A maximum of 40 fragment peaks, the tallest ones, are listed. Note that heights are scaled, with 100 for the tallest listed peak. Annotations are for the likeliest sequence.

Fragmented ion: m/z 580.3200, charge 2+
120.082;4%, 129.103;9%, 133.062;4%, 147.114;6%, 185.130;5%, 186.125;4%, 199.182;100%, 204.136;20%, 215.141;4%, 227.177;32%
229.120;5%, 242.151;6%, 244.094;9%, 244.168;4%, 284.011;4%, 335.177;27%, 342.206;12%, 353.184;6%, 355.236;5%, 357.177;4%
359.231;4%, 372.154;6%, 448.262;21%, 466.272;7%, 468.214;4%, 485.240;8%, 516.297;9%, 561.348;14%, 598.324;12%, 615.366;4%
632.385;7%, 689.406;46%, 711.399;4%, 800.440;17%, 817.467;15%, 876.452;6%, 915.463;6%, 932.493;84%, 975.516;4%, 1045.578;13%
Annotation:
  129.103 y1-H2O
  147.114 y1
  185.130 AL internal
  186.125 y2-H2O
  199.182 a2
  204.136 y2
  227.177 b2
  229.120 LD internal
  242.151 GAL internal
  244.094 DQ internal
  335.177 y3
  342.206 b3
  355.236 GALL internal
  357.177 LDQ internal
  372.154 DQGA internal
  448.262 y4
  561.348 y5
  598.324 b6
  632.385 y6
  689.406 y7
  800.440 y8-NH3
  817.467 y8
  915.463 y9-NH3
  932.493 y9
  1045.578 y10
Ranking:
#1 LLDQGALLMGK with an M+1 precursor (confidence 90%)
PTMs: none
Elemental formula: C51H91N13O15S
Calculated mass: 1157.6478 Da
Backbone bonds with an ion: 10 of 10
Taxon: Homo sapiens
Order taken from the database: none

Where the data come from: organism=Homo sapiens. Enzyme: trypsin. Ion dissociation was performed by HCD.